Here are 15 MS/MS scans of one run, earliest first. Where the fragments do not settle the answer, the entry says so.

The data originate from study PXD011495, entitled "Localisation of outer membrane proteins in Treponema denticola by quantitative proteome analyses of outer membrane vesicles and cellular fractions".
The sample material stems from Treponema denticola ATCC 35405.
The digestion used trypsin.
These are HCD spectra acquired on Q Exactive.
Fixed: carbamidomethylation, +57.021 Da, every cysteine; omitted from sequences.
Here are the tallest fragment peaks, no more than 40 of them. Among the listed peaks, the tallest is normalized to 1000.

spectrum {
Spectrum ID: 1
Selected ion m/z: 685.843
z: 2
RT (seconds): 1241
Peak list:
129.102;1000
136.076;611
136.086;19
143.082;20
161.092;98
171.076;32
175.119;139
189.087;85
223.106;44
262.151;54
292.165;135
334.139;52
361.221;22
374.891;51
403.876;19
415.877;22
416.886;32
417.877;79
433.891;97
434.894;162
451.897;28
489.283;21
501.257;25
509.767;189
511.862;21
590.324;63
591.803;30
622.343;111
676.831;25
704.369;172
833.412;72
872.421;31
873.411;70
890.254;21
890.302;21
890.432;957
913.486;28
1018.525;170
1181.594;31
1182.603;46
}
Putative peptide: TSYKGENTQVSR isolated at M+1 (very strong)
Matched peaks:
136.076	imm(Y)
161.092	a2
171.076	b2-H2O
175.119	y1
189.087	b2
262.151	y2
292.165	YK internal
334.139	b3-H2O
361.221	y3
489.283	y4
501.257	y9-NH3++
509.767	y9++
590.324	y5
676.831	parent-NH3++
704.369	y6
833.412	y7
872.421	y8-H2O
873.411	y8-NH3
890.432	y8
1018.525	y9
1181.594	y10
1182.603	y10 M+1

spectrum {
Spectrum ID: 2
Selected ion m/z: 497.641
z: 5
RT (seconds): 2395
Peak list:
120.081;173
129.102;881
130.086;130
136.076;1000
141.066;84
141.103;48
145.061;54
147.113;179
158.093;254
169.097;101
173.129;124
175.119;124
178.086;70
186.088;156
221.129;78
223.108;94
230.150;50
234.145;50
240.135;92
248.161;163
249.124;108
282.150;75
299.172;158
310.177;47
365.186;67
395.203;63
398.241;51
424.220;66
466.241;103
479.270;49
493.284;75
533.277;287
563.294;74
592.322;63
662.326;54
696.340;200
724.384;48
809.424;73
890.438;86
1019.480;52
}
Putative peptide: YSGVGSEKDQDAVKELDTHNYK isolated at M+1 (strong)
Matched peaks:
129.102	y1-H2O
130.086	y1-NH3
136.076	imm(Y)
147.113	y1
223.108	a2
310.177	y2
424.220	y3
662.326	y5
890.438	y7
1019.480	y8

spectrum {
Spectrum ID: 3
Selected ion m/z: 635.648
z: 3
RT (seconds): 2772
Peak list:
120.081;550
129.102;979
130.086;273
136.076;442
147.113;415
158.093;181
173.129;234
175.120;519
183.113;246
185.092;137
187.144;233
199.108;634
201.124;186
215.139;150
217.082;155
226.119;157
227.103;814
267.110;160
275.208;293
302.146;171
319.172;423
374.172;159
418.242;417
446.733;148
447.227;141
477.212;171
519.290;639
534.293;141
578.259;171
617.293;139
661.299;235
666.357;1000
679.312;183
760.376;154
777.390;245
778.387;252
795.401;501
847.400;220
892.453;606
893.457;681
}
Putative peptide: QVEHTTVSEPEFTVGSR isolated at M+2 (strong)
Matched peaks:
120.081	imm(F)
158.093	y1-NH3
173.129	TV-CO internal
175.120	y1
183.113	TV-H2O internal
199.108	EP-CO internal
201.124	TV internal
217.082	SE internal
227.103	EP internal
267.110	EH internal
302.146	y3-NH3
319.172	y3
374.172	PEF internal
418.242	y4
446.733	y8++
477.212	b4-NH3
519.290	y5
578.259	b5-NH3
666.357	y6
679.312	b6-NH3
777.390	b7-H2O
778.387	b7-H2O M+1
795.401	b7
892.453	y8
893.457	y8 M+1

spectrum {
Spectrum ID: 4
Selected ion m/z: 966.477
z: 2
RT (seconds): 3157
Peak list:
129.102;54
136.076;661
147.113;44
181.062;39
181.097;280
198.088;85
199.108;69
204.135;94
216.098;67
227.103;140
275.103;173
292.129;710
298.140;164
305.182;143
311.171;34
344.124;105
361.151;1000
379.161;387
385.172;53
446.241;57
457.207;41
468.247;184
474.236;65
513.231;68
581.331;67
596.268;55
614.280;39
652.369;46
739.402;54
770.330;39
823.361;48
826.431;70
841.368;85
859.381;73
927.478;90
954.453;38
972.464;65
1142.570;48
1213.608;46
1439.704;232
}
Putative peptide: YQSIPEASQTSSAIYTGK isolated at M+1 (very strong)
Matched peaks:
129.102	y1-H2O
136.076	imm(Y)
147.113	y1
198.088	QS-H2O internal
199.108	PE-CO internal
204.135	y2
216.098	QS internal
227.103	PE internal
275.103	b2-NH3
292.129	b2
298.140	PEA internal
305.182	y3
361.151	b3-H2O
379.161	b3
385.172	PEAS internal
468.247	y4
474.236	b4-H2O
513.231	PEASQ internal
581.331	y5
614.280	PEASQT internal
652.369	y6
739.402	y7
826.431	y8
859.381	b8-NH3
927.478	y9
1142.570	y11
1213.608	y12
1439.704	y14

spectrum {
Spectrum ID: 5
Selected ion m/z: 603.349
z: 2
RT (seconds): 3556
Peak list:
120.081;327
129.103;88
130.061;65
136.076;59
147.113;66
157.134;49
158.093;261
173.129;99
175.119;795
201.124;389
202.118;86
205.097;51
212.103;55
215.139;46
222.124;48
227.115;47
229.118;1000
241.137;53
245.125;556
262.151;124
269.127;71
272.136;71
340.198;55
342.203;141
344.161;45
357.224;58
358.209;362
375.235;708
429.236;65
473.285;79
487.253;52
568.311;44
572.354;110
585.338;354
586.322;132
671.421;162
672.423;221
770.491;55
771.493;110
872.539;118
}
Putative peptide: FGQTVVVALNR isolated at M+2 (very strong)
Matched peaks:
120.081	imm(F)
158.093	y1-NH3
175.119	y1
205.097	b2
272.136	y2-NH3
473.285	y4
572.354	y5
671.421	y6
672.423	y6 M+1
770.491	y7
771.493	y7 M+1

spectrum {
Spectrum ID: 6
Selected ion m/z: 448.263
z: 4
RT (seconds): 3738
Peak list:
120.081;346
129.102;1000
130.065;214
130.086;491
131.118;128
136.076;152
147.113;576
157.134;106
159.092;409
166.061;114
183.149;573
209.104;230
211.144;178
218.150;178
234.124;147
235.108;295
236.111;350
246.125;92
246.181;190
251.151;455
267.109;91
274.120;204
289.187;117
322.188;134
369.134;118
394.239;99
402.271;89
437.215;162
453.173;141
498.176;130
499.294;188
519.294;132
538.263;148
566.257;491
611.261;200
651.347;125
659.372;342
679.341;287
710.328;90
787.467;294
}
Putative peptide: LHADEIIPLKGAELAAK isolated at M+1 (very strong)
Matched peaks:
129.102	y1-H2O
130.086	y1-NH3
147.113	y1
218.150	y2
251.151	b2
289.187	y3
322.188	b3
394.239	y8++
402.271	y4
437.215	b4
453.173	HADE internal
538.263	a5
566.257	b5
651.347	a6
659.372	y7
679.341	b6
787.467	y8

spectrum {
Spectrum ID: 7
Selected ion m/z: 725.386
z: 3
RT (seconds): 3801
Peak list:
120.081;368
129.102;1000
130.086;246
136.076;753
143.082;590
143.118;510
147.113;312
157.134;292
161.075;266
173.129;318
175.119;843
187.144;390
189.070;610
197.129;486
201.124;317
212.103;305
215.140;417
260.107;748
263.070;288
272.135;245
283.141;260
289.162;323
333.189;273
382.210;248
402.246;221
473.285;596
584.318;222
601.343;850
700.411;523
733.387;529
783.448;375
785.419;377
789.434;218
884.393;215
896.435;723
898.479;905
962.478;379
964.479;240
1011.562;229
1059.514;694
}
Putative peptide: AAASVKEQIEAIDM(+15.99)VQAINR isolated at M+1 (strong)
Matched peaks:
143.082	b2
175.119	y1
272.135	y2-NH3
283.141	b4-H2O
289.162	y2
382.210	b5-H2O
402.246	y3
473.285	y4
584.318	y5-NH3
601.343	y5
700.411	y6
783.448	y7-CH4SO
785.419	b8
898.479	y8-CH4SO
962.478	y8
1011.562	y9-CH4SO

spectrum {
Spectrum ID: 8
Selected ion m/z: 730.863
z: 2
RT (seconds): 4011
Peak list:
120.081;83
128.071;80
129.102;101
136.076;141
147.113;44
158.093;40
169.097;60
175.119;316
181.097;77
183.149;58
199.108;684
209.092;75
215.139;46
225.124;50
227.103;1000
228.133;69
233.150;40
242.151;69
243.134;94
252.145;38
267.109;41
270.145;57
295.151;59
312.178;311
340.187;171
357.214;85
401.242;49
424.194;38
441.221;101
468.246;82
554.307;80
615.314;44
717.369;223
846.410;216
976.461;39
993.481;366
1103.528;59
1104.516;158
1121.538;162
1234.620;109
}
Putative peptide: (+26.02)-EALQFEYIEHR (strong)
Matched peaks:
120.081	imm(F)
128.071	a1
136.076	imm(Y)
158.093	y1-NH3
175.119	y1
199.108	a2
209.092	b2-H2O
215.139	IE-CO internal
225.124	IE-H2O internal
227.103	b2
242.151	LQ internal
243.134	IE internal
267.109	EH internal
295.151	y2-NH3
312.178	y2
340.187	b3
424.194	y3-NH3
441.221	y3
468.246	b4
554.307	y4
615.314	b5
717.369	y5
846.410	y6
976.461	y7-NH3
993.481	y7
1103.528	y8-H2O
1104.516	y8-NH3
1121.538	y8
1234.620	y9

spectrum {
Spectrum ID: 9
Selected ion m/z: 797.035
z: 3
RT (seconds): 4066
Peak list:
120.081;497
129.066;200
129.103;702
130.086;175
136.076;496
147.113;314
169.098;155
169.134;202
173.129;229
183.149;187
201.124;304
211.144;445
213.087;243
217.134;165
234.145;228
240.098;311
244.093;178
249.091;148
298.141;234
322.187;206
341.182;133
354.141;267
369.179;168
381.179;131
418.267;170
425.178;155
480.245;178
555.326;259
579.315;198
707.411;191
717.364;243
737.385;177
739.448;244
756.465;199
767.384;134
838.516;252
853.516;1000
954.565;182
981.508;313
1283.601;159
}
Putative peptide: ALM(+15.99)RPMDSYN(+0.98)PDPFYANLEK (weak)
Matched peaks:
120.081	imm(F)
129.103	y1-H2O
130.086	y1-NH3
136.076	imm(Y)
147.113	y1
737.385	y6
767.384	b7-CH4SO
981.508	y8

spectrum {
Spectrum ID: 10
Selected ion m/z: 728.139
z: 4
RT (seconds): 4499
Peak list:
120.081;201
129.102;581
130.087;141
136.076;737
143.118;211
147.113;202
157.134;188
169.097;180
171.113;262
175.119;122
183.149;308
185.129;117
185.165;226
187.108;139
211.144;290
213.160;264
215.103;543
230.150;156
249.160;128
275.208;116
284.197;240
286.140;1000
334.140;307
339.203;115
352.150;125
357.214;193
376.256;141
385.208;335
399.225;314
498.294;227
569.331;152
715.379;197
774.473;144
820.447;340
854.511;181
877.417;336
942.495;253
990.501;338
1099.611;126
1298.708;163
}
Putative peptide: VDAVIVALGNDSNPLMAQTSHGLEVTKK isolated at M+2 (strong)
Matched peaks:
129.102	y1-H2O
130.087	y1-NH3
147.113	y1
187.108	a2
215.103	b2
275.208	y2
284.197	AVI internal
286.140	b3
357.214	a4
376.256	y3
385.208	b4
399.225	DAVI internal
498.294	b5
715.379	y13++
774.473	y7
820.447	y15++
1099.611	y10
1298.708	y12

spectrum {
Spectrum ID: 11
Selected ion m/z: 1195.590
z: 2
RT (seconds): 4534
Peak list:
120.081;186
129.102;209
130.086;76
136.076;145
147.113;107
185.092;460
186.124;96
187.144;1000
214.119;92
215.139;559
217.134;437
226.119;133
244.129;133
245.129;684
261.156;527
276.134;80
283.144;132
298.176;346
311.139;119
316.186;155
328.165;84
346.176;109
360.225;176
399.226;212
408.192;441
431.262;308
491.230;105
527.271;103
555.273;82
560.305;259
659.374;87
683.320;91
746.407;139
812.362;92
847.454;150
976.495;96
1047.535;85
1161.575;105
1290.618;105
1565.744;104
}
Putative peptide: TITTPFYFQENAETSVEAVNK isolated at M+1 (very strong)
Matched peaks:
120.081	imm(F)
129.102	y1-H2O
130.086	y1-NH3
136.076	imm(Y)
147.113	y1
186.124	VN-CO internal
187.144	a2
214.119	VN internal
215.139	b2
217.134	PF-CO internal
244.129	y2-NH3
245.129	PF internal
261.156	y2
276.134	FQ internal
283.144	FY-CO internal
298.176	b3-H2O
311.139	FY internal
316.186	b3
328.165	TPF-H2O internal
346.176	TPF internal
360.225	y3
399.226	b4-H2O
408.192	PFY internal
431.262	y4
560.305	y5
659.374	y6
683.320	PFYFQ internal
746.407	y7
812.362	PFYFQE internal
847.454	y8
976.495	y9
1047.535	y10
1161.575	y11
1290.618	y12
1565.744	y14

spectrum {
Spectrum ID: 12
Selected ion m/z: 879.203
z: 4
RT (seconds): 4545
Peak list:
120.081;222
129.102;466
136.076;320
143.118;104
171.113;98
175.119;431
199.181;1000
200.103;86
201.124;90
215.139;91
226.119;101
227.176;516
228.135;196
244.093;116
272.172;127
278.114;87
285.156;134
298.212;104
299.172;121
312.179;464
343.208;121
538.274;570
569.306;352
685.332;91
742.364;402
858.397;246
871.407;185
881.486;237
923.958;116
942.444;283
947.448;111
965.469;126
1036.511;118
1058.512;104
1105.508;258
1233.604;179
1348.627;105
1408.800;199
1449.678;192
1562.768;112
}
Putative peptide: KYLEELTEDQTLVMESGHPLGLFPSKPEAPR isolated at M+2 (strong)
Matched peaks:
120.081	imm(F)
136.076	imm(Y)
175.119	y1
272.172	y2
285.156	y5++
343.208	y3
569.306	y5
881.486	y8
1036.511	y28+++
1233.604	b22-H2O++
1408.800	y13

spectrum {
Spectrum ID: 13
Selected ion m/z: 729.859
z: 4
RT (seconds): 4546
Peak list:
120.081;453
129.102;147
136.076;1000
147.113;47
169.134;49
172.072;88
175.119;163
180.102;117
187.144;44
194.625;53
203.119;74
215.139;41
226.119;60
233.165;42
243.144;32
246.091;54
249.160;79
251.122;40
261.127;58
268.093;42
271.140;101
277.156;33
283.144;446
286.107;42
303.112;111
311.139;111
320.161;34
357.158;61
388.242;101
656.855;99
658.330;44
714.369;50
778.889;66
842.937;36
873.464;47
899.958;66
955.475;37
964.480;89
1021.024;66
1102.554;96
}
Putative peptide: YFMNGVYIENKEDTLYFIATDGRR isolated at M+1 (strong)
Matched peaks:
120.081	imm(F)
136.076	imm(Y)
172.072	NG internal
175.119	y1
187.144	TL-CO internal
194.625	y3++
215.139	TL internal
243.144	NK internal
246.091	MN internal
249.160	YI-CO internal
271.140	NGV internal
277.156	YI internal
283.144	a2
303.112	MNG internal
311.139	b2
320.161	GVY internal
388.242	y3
656.855	y11++
658.330	y6-NH3
714.369	y12++
778.889	y13++
842.937	y14++
899.958	y15++
955.475	y16-H2O++
964.480	y16++
1021.024	y17++
1102.554	y18++

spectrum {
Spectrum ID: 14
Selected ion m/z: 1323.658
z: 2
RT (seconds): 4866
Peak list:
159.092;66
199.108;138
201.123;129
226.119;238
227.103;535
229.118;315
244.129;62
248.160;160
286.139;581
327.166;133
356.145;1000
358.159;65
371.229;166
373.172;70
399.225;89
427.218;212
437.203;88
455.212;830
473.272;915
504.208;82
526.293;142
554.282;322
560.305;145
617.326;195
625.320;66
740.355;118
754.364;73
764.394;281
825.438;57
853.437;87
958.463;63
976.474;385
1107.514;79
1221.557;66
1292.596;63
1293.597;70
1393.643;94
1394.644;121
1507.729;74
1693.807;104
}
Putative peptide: VEGLPEEVVWLTANMPDFGSPQTK isolated at M+2 (very strong)
Matched peaks:
159.092	imm(W)
199.108	PE-CO internal
201.123	a2
226.119	PQ internal
227.103	PE internal
229.118	b2
248.160	y2
286.139	b3
327.166	PQT internal
356.145	PEE internal
358.159	EEV internal
371.229	a4
399.225	b4
455.212	PEEV internal
473.272	y4
504.208	PDFGS internal
554.282	PEEVV internal
560.305	y5
617.326	y6
625.320	b6
754.364	b7
764.394	y7
825.438	a8
853.437	b8
958.463	y9-H2O
976.474	y9
1107.514	y10
1221.557	y11
1292.596	y12
1293.597	y12 M+1
1393.643	y13
1394.644	y13 M+1

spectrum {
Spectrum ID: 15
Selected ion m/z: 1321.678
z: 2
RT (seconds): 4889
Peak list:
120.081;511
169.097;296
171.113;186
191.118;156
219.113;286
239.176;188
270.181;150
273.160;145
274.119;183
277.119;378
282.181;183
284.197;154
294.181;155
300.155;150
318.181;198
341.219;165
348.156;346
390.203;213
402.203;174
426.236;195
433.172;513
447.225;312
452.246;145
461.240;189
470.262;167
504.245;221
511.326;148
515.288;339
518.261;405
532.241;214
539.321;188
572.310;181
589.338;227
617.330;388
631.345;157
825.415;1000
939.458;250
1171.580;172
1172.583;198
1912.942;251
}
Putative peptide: VAFELGIPAISGLYEE(+14.02)NPGYDVFK (very weak); alternatively VAFELGIPAISGLYE(+14.02)ENPGYDVFK (very weak)
The site of the modification is ambiguous.
Matched peaks (top candidate):
120.081	imm(F)
171.113	b2
282.181	IPA internal
284.197	LGI internal
294.181	y2
300.155	ELG internal
318.181	b3
348.156	AFE internal
390.203	FEL internal
426.236	PAISG internal
433.172	PGYD internal
447.225	b4
461.240	AFEL internal
532.241	PGYDV internal
539.321	PAISGL internal
589.338	a6
617.330	b6
825.415	y7
939.458	y8
1912.942	y17